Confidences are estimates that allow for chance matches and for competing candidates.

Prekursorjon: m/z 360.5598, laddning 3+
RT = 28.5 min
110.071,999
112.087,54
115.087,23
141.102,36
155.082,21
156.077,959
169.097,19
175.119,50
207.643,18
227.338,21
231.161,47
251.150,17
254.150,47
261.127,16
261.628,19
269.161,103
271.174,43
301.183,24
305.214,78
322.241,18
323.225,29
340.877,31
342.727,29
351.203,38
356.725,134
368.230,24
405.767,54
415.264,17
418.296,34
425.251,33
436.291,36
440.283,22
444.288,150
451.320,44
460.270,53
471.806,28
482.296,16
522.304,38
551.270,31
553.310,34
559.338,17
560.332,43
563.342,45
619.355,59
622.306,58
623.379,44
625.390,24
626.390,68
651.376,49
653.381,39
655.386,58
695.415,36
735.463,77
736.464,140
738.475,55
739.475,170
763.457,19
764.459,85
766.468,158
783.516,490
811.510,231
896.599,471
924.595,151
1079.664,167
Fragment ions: 156.08 (y1), 269.16 (y2), 368.23 (y3), 425.25 (y4), 522.30 (y5), 619.36 (y6), 231.16 (b1^2), 356.73 (b4^2), 811.51 (b5), 924.60 (b6), 251.15 (y2-H2O), 271.17 (b2-NH3^2), 695.42 (b4-NH3), 783.52 (a5), 896.60 (a6), 1079.66 (prec), 155.08 (int. PG), 254.15 (int. PGV), 351.20 (int. PPGV), 110.07 (H immonium), 112.09 (R-NH3 immonium), 305.21 (tag ion)
Candidates:
  [+304.2071]-RPPGVLH - 99%
Modifications: a TMTpro tag on the N-terminus
Elemental formula: C43[13C]7H83N13[15N]2O11
Theoretical neutral mass: 1078.6572 Da
Explained intensity: 68%
Backbone bonds with an ion: 6 of 6
Peptide ends: one end was not made by the enzyme
Residues whose order the peaks leave open: none

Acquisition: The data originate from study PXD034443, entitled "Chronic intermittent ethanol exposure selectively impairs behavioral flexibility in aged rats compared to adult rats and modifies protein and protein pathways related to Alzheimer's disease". The sample comes from Rattus norvegicus. Conditions of this sample: material: hippocampus; time: aged (70 weeks old at start); tmt mix: ethanol gavage and water gavage rats; fraction: 3. The peptides result from digestion with trypsin. Recorded on Q Exactive HF.